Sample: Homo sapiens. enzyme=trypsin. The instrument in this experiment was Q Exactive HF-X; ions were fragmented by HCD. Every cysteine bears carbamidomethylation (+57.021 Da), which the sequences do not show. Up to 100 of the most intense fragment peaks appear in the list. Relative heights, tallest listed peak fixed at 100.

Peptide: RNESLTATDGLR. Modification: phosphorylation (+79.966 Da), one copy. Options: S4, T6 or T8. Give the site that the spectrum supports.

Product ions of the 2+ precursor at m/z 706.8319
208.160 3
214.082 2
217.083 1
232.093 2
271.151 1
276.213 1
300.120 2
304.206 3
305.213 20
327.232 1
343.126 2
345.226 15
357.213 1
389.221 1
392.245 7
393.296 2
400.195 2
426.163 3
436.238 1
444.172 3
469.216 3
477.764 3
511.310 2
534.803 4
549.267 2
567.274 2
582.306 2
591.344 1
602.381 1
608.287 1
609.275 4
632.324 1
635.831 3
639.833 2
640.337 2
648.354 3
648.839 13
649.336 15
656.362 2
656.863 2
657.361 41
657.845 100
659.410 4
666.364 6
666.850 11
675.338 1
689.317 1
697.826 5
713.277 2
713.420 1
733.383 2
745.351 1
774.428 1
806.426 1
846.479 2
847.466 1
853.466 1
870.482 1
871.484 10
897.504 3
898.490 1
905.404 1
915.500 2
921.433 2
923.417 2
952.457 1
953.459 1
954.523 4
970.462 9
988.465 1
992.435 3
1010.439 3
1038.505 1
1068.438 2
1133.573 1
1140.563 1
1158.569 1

Modification at S4 explains y7+ at 733.383 and y8+ at 846.479; modification at T6 does not. The ions y7+ at 733.383 and y8+ at 846.479 fit S4 and not T8. It is on S4, making the peptide RNES[+79.9663]LTATDGLR.

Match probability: 0.99
Matched peaks: 271.151 b2+, 345.226 y3+, 400.195 b3+, 469.216 b4-H3PO4+, 582.306 b5-H3PO4+, 657.845 precursor-H3PO4++, 697.826 precursor-H2O++, 733.383 y7+, 846.479 y8+, 915.500 y9-H3PO4+, 970.462 b9-H3PO4+, 1068.438 b9+, 1140.563 b11-H3PO4+, 1158.569 y11-H3PO4+